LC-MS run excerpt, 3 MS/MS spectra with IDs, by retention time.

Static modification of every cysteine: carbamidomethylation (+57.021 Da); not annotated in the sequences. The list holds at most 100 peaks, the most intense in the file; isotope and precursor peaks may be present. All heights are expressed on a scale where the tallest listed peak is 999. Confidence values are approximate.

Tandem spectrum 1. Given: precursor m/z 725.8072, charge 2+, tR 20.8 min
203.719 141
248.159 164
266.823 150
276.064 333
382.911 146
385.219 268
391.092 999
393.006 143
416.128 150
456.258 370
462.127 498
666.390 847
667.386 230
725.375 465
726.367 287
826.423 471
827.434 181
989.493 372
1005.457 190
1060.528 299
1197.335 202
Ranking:
- CDDAYCPLAHTK - 0.99
Assignments:
- 248.159: y2
- 276.064: b2
- 385.219: y3
- 391.092: b3
- 456.258: y4
- 462.127: b4
- 666.390: y6
- 826.423: y7
- 989.493: y8
- 1060.528: y9

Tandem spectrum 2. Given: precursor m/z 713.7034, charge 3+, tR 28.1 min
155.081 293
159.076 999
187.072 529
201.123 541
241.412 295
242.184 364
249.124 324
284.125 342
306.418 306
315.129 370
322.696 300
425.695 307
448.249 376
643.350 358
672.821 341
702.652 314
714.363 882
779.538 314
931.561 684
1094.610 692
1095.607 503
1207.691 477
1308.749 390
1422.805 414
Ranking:
- GEQTSDVNTLYNQSTILKK - 0.90
Assignments:
- 159.076: a2
- 187.072: b2
- 242.184: internal LK
- 315.129: b3
- 931.561: y8
- 1094.610: y9
- 1095.607: y9+i
- 1207.691: y10
- 1308.749: y11
- 1422.805: y12

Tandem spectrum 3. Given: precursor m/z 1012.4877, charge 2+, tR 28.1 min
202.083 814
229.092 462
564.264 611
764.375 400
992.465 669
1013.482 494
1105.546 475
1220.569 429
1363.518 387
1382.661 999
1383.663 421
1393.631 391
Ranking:
- SNVNNIYNINNSINDSTK - 0.90
Assignments:
- 202.083: b2
- 229.092: internal NN
- 564.264: y5
- 764.375: y7
- 992.465: y9
- 1105.546: y10
- 1382.661: y12
- 1383.663: y12+i

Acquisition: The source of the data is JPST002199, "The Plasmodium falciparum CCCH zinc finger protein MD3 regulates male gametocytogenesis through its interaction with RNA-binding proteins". Sample details: organism: Plasmodium falciparum. Proteins were proteolysed with trypsin. Ions fragmented via HCD.